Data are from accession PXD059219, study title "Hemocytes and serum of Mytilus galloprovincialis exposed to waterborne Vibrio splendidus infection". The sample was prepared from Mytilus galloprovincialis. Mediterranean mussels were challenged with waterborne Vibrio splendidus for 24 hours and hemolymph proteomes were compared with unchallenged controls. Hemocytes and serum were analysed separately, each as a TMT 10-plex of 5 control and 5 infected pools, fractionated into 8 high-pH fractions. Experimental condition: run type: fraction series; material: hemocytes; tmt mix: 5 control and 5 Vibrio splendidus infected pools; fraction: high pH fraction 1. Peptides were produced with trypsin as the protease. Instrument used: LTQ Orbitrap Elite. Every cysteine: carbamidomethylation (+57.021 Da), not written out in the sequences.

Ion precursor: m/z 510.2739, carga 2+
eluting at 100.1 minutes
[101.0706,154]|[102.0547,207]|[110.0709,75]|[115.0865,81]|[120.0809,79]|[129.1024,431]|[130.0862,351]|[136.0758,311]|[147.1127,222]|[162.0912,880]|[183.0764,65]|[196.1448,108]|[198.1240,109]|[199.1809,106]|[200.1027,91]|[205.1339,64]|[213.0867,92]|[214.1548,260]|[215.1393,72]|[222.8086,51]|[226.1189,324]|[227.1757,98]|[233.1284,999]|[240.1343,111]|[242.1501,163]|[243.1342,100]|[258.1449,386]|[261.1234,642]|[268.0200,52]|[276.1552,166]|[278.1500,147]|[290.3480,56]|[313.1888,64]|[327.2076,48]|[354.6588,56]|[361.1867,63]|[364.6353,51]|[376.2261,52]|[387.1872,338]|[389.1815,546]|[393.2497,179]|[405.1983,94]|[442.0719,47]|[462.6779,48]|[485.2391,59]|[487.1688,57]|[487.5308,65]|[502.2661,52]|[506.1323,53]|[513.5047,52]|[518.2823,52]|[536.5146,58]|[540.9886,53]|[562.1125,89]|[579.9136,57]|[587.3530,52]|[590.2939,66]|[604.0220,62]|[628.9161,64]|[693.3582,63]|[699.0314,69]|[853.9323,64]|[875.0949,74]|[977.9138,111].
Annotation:
ion	m/z
y1 +K	147.1127
y2 +E	276.1552
y3 +E	405.1983
y4 +I	518.2823
b2 +(+26.02)-YA	261.1234
b3 +Q	389.1815
b4 +I	502.2661
y1-18	129.1024
y1-17	130.0862
y2-18	258.1449
y3-18	387.1872
b4-17	485.2391
a1	162.0912
a2	233.1284
a3	361.1867
II-28 internal	199.1809
AQ internal	200.1027
QI-28 internal	214.1548
IE-28 internal	215.1393
II internal	227.1757
QI internal	242.1501
IE internal	243.1342
AQI internal	313.1888
Q immonium	101.0706
E immonium	102.0547
Y immonium	136.0758
Suggested sequence: (+26.02)-YAQIIEEK 85%
Modified residues: an acetaldehyde adduct on the N-terminus | Calculated monoisotopic mass: 1018.5335 Da | Error: -0.3 ppm | Matched intensity: 70% | Bonds covered: 6 of 7 | Source protein: Myosin heavy chain (MGAL_10B062845, A0A8B6EPW8) | Organism: Mytilus galloprovincialis | Residues whose order the peaks leave open: Y1-A2